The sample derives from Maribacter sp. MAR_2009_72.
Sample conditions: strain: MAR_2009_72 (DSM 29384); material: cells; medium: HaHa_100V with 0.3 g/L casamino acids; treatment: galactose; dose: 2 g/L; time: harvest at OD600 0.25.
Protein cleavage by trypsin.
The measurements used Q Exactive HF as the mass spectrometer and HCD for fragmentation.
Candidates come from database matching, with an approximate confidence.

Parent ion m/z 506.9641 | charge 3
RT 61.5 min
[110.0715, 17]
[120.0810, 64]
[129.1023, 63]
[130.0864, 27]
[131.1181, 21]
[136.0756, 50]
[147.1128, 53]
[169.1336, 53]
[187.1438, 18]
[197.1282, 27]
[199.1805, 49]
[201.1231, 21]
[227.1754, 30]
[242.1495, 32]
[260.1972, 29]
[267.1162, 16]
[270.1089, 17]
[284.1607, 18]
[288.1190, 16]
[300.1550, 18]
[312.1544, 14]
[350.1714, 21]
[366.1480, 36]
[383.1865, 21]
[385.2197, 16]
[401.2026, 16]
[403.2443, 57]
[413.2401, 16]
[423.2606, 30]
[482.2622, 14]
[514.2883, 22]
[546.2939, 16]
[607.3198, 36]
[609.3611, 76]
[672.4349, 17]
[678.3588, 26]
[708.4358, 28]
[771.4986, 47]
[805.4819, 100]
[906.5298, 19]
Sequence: ILADTVTPVSVYLK - 99%
Modified residues: none; Molecular formula: C71H119N15O21; Calculated mass: 1517.8705 Da; Backbone bonds with an ion: 10 of 13; Precursor neutral mass: 1517.870 Da; Residues whose order the peaks leave open: A3-D4, S10-V11
Annotation:
129.10	y1-H2O
130.09	y1-NH3
136.08	imm(Y)
147.11	y1
169.13	int(PV-CO)
197.13	int(PV)
199.18	a2
201.12	int(TV)
227.18	b2
260.20	y2
270.11	int(ADT-H2O)
284.16	int(PVS)
288.12	int(ADT)
300.16	int(LAD)
350.17	int(SVY)
401.20	int(LADT)
403.24	y7(2+)
413.24	b4
423.26	y3
514.29	b5
546.29	int(PVSVY)
609.36	y5
708.44	y6
805.48	y7
906.53	y8